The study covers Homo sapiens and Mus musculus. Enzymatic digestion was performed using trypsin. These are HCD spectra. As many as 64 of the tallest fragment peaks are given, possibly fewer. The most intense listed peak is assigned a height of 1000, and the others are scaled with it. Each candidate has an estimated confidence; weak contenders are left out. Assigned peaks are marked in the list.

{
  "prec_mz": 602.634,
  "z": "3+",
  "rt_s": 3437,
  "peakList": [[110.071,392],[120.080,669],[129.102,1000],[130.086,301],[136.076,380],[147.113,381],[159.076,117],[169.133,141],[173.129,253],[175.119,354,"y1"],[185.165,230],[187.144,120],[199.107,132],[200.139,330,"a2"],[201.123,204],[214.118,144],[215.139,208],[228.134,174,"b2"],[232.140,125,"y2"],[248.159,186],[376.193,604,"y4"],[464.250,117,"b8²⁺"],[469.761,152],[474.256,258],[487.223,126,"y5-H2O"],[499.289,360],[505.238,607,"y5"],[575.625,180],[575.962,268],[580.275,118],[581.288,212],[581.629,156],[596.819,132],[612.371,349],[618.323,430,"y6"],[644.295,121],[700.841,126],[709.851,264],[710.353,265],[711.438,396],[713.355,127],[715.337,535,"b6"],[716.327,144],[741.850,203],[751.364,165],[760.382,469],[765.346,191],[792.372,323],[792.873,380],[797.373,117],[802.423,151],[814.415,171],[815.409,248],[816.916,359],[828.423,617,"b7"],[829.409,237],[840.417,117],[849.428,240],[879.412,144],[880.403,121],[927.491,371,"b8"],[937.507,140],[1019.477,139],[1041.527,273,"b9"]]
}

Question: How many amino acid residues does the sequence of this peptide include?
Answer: 16 residues in total.

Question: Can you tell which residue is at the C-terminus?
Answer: R (arginine).

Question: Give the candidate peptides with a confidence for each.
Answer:
1) NIDRSEIVNM(ox)LEGSGR: 99%